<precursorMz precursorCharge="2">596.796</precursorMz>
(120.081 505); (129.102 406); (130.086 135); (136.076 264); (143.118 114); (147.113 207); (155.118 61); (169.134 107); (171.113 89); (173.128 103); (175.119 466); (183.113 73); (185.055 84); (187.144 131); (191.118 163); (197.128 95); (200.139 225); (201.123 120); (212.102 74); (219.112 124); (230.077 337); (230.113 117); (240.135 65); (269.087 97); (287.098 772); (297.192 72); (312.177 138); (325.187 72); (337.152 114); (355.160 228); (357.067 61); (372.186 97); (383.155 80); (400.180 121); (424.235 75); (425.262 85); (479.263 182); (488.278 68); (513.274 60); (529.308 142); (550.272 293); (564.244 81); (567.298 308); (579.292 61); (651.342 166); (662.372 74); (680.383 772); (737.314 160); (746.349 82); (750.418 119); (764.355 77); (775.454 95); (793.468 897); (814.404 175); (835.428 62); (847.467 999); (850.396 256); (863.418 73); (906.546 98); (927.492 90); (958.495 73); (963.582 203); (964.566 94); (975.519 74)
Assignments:
- y(1)-H2O+, 129.102
- y(1)-NH3+, 130.086
- y(1)+, 147.113
- b(3)-H2O+, 212.102
- b(3)+, 230.113
- b(4)-H2O+, 325.187
- y(5)+, 737.314
- y(6)+, 850.396
Rank 1: GATILNEW[Dioxidation]EK
Est. probability: 0.35
Alternatives: none found

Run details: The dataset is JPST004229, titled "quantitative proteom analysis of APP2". Source species: Arabidopsis thaliana. Proteins were digested with trypsin. The spectra come from Orbitrap Exploris 480, and fragmentation was by HCD.